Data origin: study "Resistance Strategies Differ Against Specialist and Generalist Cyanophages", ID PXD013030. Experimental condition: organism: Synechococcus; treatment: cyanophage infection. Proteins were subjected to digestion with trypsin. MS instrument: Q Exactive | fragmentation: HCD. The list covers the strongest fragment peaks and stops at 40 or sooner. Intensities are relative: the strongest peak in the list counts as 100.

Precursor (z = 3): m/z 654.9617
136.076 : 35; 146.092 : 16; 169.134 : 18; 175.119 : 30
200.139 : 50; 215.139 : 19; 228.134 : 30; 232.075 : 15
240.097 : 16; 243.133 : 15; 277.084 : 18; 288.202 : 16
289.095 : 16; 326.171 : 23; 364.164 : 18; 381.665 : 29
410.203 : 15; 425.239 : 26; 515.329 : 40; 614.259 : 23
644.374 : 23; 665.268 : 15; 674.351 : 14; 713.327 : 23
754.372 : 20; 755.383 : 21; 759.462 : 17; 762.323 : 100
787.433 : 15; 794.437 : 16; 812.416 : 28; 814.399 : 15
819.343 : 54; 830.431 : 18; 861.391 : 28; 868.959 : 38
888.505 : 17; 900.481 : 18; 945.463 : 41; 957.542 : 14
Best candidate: [+57.0215]-AC[+57.0215]PLDVLEM[+15.9949]VPWDGC[+57.0215]K (confidence 0.70)
Peaks accounted for: 240.097 = y4 2+; 289.095 = b2; 326.171 = internal PLD; 364.164 = y3; 381.665 = y6 2+; 425.239 = internal PLDV; 614.259 = b5; 665.268 = y5; 713.327 = b6; 762.323 = y6; 861.391 = y7